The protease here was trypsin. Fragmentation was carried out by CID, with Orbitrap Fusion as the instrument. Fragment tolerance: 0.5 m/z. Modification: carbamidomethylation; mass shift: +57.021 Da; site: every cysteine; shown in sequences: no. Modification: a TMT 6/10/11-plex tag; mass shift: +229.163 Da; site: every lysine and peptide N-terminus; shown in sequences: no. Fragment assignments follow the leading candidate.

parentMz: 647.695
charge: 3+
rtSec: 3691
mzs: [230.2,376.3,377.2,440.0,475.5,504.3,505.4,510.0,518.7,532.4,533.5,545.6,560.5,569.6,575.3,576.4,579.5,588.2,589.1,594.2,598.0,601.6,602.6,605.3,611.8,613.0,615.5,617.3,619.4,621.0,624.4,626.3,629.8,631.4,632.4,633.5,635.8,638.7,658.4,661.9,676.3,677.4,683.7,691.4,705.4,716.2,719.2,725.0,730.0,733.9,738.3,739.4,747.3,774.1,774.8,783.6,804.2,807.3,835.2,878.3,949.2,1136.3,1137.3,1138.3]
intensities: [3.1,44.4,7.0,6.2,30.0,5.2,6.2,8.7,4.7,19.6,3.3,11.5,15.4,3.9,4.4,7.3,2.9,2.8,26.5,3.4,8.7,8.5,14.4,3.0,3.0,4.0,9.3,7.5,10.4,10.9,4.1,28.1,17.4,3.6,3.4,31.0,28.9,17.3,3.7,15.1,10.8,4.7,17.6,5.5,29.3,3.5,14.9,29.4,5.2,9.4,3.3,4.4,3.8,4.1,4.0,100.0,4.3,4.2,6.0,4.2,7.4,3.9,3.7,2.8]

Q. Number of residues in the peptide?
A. 16 residues in total.

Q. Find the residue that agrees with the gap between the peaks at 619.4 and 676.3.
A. Difference 56.9, in line with glycine (G) (residue mass 57.0).

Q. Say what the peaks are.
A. y1 at 376.3; y3 at 532.4; y4 at 619.4; y5 at 676.3; y12++ at 617.3; b3 at 579.5; b6 at 878.3; b10++ at 598.0; b11++ at 633.5; b12++ at 661.9; b13++ at 705.4; b14++ at 733.9; b15++ at 783.6; y5-H2O at 658.4; b8-H2O++ at 510.0; b9-H2O++ at 560.5; b10-H2O++ at 589.1; b11-H2O++ at 624.4; b14-H2O++ at 725.0; y2 or b7++ at 475.5; y1 M+1 at 377.2; y3 M+1 at 533.5; y5 M+1 at 677.4

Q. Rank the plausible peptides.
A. YSVEVAASTGAGSGVK
Certainty: 99%

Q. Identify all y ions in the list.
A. y1, y3, y4, y5 and y12.

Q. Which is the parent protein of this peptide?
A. Roundabout homolog 1 (ROBO1, Q9Y6N7), residues 848 to 863.

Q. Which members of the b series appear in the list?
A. b3, b6, b10, b11, b12, b13, b14 and b15.

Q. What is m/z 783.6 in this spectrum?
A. The identity of the m/z 783.6 peak is b15++: the first 15 residues (YSVEVAASTGAGSGV), charge 2+.